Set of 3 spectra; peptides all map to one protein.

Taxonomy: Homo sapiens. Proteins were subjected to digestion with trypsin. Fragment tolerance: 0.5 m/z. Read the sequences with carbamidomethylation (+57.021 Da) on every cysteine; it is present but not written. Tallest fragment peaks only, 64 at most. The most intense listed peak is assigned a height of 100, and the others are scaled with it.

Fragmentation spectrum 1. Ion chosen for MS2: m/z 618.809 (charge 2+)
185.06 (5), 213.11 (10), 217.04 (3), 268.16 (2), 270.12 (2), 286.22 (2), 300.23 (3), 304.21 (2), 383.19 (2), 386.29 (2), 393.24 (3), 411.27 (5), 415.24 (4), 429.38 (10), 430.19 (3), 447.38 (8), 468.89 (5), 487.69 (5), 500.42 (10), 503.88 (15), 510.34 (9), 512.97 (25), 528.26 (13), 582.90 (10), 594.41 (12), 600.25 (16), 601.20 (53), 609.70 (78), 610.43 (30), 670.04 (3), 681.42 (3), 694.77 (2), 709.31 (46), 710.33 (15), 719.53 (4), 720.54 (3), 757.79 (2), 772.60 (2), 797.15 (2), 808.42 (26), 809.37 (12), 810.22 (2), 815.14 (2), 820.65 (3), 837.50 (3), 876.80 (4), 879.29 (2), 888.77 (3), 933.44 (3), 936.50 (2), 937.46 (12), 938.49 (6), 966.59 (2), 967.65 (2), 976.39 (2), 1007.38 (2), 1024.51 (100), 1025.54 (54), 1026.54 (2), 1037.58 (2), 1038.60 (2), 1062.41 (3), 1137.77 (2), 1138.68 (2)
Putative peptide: VLSEVDFE(+14.02)ER (prob. 90%)
Explained peaks:
185.06 5 a2
213.11 10 b2
217.04 3 ?
268.16 2 ?
270.12 2 ?
286.22 2 ?
300.23 3 b3
304.21 2 y2
383.19 2 ?
386.29 2 ?
393.24 3 ?
411.27 5 b4-H2O
415.24 4 ?
429.38 10 b4
430.19 3 ?
447.38 8 y3
468.89 5 ?
487.69 5 ?
500.42 10 a5
503.88 15 y8-H2O 2+
510.34 9 b5-H2O
512.97 25 y8 2+
528.26 13 b5
582.90 10 ?
594.41 12 y4
600.25 16 ?
601.20 53 ?
609.70 78 precursor-H2O 2+
610.43 30 ?
670.04 3 ?
681.42 3 ?
694.77 2 ?
709.31 46 y5
710.33 15 y5 iso1
719.53 4 ?
720.54 3 ?
757.79 2 ?
772.60 2 b7-H2O
797.15 2 ?
808.42 26 y6
809.37 12 y6 iso1
810.22 2 ?
815.14 2 ?
820.65 3 ?
837.50 3 ?
876.80 4 ?
879.29 2 ?
888.77 3 ?
933.44 3 b8
936.50 2 ?
937.46 12 y7
938.49 6 y7 iso1
966.59 2 ?
967.65 2 ?
976.39 2 ?
1007.38 2 y8-NH3
1024.51 100 y8
1025.54 54 y8 iso1
1026.54 2 ?
1037.58 2 ?
1038.60 2 ?
1062.41 3 b9
1137.77 2 ?
1138.68 2 ?

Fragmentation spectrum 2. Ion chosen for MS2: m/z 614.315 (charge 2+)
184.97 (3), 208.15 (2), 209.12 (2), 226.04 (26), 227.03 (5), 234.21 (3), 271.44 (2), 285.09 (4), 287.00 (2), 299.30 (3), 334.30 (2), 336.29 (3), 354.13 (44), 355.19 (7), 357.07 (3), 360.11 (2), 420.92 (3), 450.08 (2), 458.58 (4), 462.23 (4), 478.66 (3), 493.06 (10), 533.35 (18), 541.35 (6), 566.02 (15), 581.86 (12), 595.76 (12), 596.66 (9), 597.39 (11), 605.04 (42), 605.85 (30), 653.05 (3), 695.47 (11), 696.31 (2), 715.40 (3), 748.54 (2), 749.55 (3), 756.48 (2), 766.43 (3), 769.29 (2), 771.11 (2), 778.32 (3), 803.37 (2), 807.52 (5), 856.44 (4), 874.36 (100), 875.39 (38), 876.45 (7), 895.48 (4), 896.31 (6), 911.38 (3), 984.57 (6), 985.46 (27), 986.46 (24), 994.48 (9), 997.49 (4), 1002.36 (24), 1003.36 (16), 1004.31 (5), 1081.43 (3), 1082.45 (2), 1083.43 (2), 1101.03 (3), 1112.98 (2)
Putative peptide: PKQPEDAEVSK (prob. 99%)
Explained peaks:
184.97 3 ?
208.15 2 b2-H2O
209.12 2 ?
226.04 26 b2
227.03 5 ?
234.21 3 y2
271.44 2 ?
285.09 4 ?
287.00 2 ?
299.30 3 ?
334.30 2 ?
336.29 3 b3-H2O
354.13 44 b3
355.19 7 b3 iso1
357.07 3 ?
360.11 2 ?
420.92 3 ?
450.08 2 ?
458.58 4 ?
462.23 4 y4
478.66 3 ?
493.06 10 ?
533.35 18 y5
541.35 6 ?
566.02 15 y10 2+
581.86 12 ?
595.76 12 ?
596.66 9 ?
597.39 11 ?
605.04 42 precursor-H2O 2+
605.85 30 ?
653.05 3 ?
695.47 11 b6
696.31 2 b6 iso1
715.40 3 ?
748.54 2 ?
749.55 3 ?
756.48 2 ?
766.43 3 b7
769.29 2 ?
771.11 2 ?
778.32 3 ?
803.37 2 ?
807.52 5 ?
856.44 4 y8-H2O
874.36 100 y8
875.39 38 y8 iso1
876.45 7 ?
895.48 4 b8
896.31 6 ?
911.38 3 ?
984.57 6 ?
985.46 27 y9-NH3
986.46 24 ?
994.48 9 b9
997.49 4 ?
1002.36 24 y9
1003.36 16 y9 iso1
1004.31 5 ?
1081.43 3 b10
1082.45 2 b10 iso1
1083.43 2 ?
1101.03 3 ?
1112.98 2 ?

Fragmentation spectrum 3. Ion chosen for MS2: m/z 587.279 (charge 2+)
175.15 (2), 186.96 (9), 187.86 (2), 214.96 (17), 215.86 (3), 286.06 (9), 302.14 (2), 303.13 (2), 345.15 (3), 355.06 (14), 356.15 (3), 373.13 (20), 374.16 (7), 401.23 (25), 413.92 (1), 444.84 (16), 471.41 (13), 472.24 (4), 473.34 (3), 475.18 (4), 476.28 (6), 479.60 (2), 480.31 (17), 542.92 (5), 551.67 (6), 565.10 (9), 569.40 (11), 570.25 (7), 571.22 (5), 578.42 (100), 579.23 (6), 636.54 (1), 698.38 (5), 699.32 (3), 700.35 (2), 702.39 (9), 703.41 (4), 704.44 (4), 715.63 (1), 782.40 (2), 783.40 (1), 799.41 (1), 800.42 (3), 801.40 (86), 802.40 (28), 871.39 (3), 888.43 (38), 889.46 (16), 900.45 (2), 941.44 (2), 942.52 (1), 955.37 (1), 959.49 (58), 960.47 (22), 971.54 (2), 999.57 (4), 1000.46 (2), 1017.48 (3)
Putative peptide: AE(+14.02)ASPNDTAGAR (prob. 90%)
Explained peaks:
175.15 2 y1
186.96 9 a2
187.86 2 ?
214.96 17 b2
215.86 3 ?
286.06 9 b3
302.14 2 ?
303.13 2 y3
345.15 3 a4
355.06 14 b4-H2O
356.15 3 ?
373.13 20 b4
374.16 7 ?
401.23 25 y8 2+
413.92 1 ?
444.84 16 y9 2+
471.41 13 y10-H2O 2+
472.24 4 ?
473.34 3 ?
475.18 4 y5
476.28 6 ?
479.60 2 ?
480.31 17 y10 2+
542.92 5 ?
551.67 6 y11 2+
565.10 9 ?
569.40 11 ?
570.25 7 ?
571.22 5 ?
578.42 100 precursor-H2O 2+
579.23 6 ?
636.54 1 ?
698.38 5 ?
699.32 3 ?
700.35 2 ?
702.39 9 ?
703.41 4 ?
704.44 4 y7
715.63 1 ?
782.40 2 ?
783.40 1 ?
799.41 1 ?
800.42 3 b8
801.40 86 y8
802.40 28 y8 iso1
871.39 3 ?
888.43 38 y9
889.46 16 y9 iso1
900.45 2 ?
941.44 2 ?
942.52 1 ?
955.37 1 ?
959.49 58 y10
960.47 22 y10 iso1
971.54 2 ?
999.57 4 b11
1000.46 2 b11 iso1
1017.48 3 ?

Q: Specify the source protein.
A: Protein capicua homolog (CIC, Q96RK0).